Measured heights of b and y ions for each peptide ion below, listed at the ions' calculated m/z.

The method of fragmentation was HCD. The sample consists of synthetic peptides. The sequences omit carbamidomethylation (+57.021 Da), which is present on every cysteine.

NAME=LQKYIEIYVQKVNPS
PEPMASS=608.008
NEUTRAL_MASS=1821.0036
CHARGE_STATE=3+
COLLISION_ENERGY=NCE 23
ProductMz;height;label
106.05;3.7;y1
203.10;100.0;y2
242.15;14.3;b2
317.15;10.9;y3
336.69;6.9;y6++
370.24;4.7;b3
386.22;28.9;y7++
388.22;11.9;b6++
416.21;2.6;y4
444.76;27.1;b7++
467.75;26.5;y8++
524.30;5.7;y9++
526.29;33.5;b8++
533.31;4.9;b4
544.31;23.7;y5
575.83;15.8;b9++
588.82;1.0;y10++
639.86;2.9;b10++
646.39;7.1;b5
672.37;79.3;y6
703.91;3.3;b11++
753.44;14.2;b12++
771.44;55.7;y7
775.43;32.7;b6
790.94;10.5;y13++
810.46;73.8;b13++
854.97;4.0;y14++
888.52;39.0;b7
934.50;28.1;y8
1047.58;3.1;y9
1051.58;19.5;b8
1150.65;2.9;b9
1278.71;1.7;b10
$$$$

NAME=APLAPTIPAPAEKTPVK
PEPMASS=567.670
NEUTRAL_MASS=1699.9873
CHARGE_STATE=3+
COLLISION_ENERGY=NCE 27
ProductMz;height;label
147.11;8.7;y1
169.10;27.4;b2
282.18;36.2;b3
343.23;4.1;y3
353.22;39.1;b4
435.26;53.0;y8++
450.27;11.9;b5
470.78;2.2;y9++
519.30;34.2;y10++
551.32;5.4;b6
572.38;1.8;y5
575.85;7.4;y11++
664.40;21.7;b7
674.90;100.0;y13++
701.42;4.8;y6
710.41;32.2;y14++
766.96;15.4;y15++
772.46;5.0;y7
815.48;3.7;y16++
832.49;7.2;b9
869.51;26.4;y8
1037.60;38.4;y10
$$$$

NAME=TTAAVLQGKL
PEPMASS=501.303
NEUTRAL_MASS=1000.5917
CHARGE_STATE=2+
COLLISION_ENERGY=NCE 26
ProductMz;height;label
132.10;6.5;y1
203.10;43.4;b2
260.20;4.1;y2
274.14;9.7;b3
317.22;11.9;y3
329.22;1.5;y6++
345.18;15.9;b4
400.26;1.9;y8++
435.76;0.9;b9++
444.25;8.7;b5
445.28;12.8;y4
450.78;2.1;y9++
557.33;2.8;b6
558.36;34.1;y5
657.43;30.7;y6
685.39;2.2;b7
728.47;40.1;y7
742.41;2.0;b8
799.50;100.0;y8
870.50;0.8;b9
900.55;6.4;y9
$$$$

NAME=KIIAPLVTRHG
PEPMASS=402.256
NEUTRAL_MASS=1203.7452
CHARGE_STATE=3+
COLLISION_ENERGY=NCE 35
ProductMz;height;label
213.10;25.2;y2
213.66;0.6;b4++
235.63;8.0;y4++
242.19;5.2;b2
262.18;2.4;b5++
285.16;14.6;y5++
341.70;5.4;y6++
355.27;7.3;b3
369.20;11.4;y3
390.23;100.0;y7++
425.75;20.5;y8++
426.31;71.5;b4
470.25;93.9;y4
482.29;1.9;y9++
496.83;0.6;b9++
523.36;11.3;b5
538.83;0.6;y10++
569.32;85.4;y5
636.44;10.1;b6
682.40;24.2;y6
735.51;0.2;b7
779.45;23.0;y7
850.49;10.9;y8
963.57;0.8;y9
$$$$

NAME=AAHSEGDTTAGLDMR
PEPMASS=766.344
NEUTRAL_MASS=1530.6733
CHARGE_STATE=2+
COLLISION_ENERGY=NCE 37
ProductMz;height;label
175.12;18.4;y1
280.14;38.5;b3
306.16;100.0;y2
367.17;8.1;b4
662.33;8.7;y6
763.38;9.4;y7
864.42;18.3;y8
1036.47;25.9;y10
1165.52;17.2;y11
1252.55;44.1;y12
$$$$

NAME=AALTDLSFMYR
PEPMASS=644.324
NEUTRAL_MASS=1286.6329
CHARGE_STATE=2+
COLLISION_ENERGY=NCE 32
ProductMz;height;label
143.08;24.5;b2
175.12;18.3;y1
256.17;19.3;b3
338.18;11.1;y2
357.21;10.6;b4
469.22;12.5;y3
472.24;7.7;b5
516.74;1.3;y8++
573.29;1.2;y9++
585.32;1.9;b6
616.29;28.5;y4
672.36;1.0;b7
703.32;78.5;y5
816.41;60.8;y6
931.43;75.7;y7
1032.48;100.0;y8
1145.57;16.2;y9
1216.60;2.2;y10
$$$$

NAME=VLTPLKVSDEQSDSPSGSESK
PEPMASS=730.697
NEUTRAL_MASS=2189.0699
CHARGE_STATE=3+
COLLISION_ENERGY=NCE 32
ProductMz;height;label
147.11;6.2;y1
213.16;100.0;b2
234.14;22.0;y2
314.21;28.0;b3
346.17;24.5;y7++
363.19;6.5;y3
389.68;5.3;y8++
450.22;6.8;y4
507.24;17.8;y5
594.27;19.0;y6
691.33;78.9;y7
778.36;49.5;y8
833.87;13.3;y16++
890.42;4.2;y17++
893.38;26.0;y9
938.94;29.4;y18++
953.57;2.4;b9
980.42;44.1;y10
989.47;18.6;y19++
1046.01;1.7;y20++
1082.61;4.3;b10
1108.48;5.2;y11
1237.52;4.7;y12
1352.54;3.7;y13
1439.58;13.1;y14
1538.65;9.3;y15
$$$$

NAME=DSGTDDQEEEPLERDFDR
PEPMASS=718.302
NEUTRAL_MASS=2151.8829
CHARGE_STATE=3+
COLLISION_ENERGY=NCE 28
ProductMz;height;label
175.12;33.6;y1
203.07;8.7;b2
361.14;4.8;b4
437.21;5.1;y3
524.26;38.6;y8++
588.79;28.6;y9++
653.31;46.1;y10++
781.86;43.2;y12++
839.37;66.1;y13++
896.88;100.0;y14++
947.41;32.3;y15++
975.92;57.1;y16++
$$$$

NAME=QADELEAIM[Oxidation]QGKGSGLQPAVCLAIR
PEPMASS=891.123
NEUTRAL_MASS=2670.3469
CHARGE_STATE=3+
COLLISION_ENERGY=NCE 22
ProductMz;height;label
175.12;3.7;y1
200.10;6.9;b2
288.20;1.3;y2
315.13;2.7;b3
359.24;1.9;y3
444.17;6.4;b4
450.26;29.6;y8++
472.32;1.1;y4
514.29;6.4;y9++
557.26;6.1;b5
632.35;7.4;y5
671.37;2.1;y13++
686.30;6.2;b6
731.42;3.5;y6
735.42;2.6;y14++
737.85;2.1;b14++
757.34;7.3;b7
763.93;7.9;y15++
766.36;1.9;b15++
802.46;4.4;y7
822.90;6.9;b16++
827.96;5.2;y16++
870.42;14.4;b8
886.93;43.3;b17++
899.51;100.0;y8
901.47;30.5;y17++
958.02;13.0;y18++
993.53;21.7;y19++
1020.51;3.2;b20++
1027.57;13.7;y9
1058.06;20.2;y20++
1114.60;8.5;y21++
1140.66;1.8;y10
1145.51;2.8;b10
1179.12;3.7;y22++
1192.58;1.7;b23++
1197.68;2.5;y11
1236.63;9.4;y23++
1272.15;2.7;y24++
1341.73;2.8;y13
1644.79;1.5;b16
$$$$

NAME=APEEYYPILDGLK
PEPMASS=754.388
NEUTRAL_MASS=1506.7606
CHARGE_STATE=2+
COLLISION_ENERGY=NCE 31
ProductMz;height;label
147.11;18.1;y1
169.10;32.1;b2
260.20;3.5;y2
298.14;25.2;b3
317.22;28.2;y3
378.24;3.5;y7++
427.18;27.6;b4
432.25;16.9;y4
545.33;18.4;y5
590.25;13.3;b5
658.41;2.3;y6
718.87;37.3;y12++
753.31;7.9;b6
755.47;100.0;y7
918.53;41.3;y8
963.45;3.1;b8
1081.59;29.4;y9
1210.64;24.8;y10
1339.68;22.5;y11
$$$$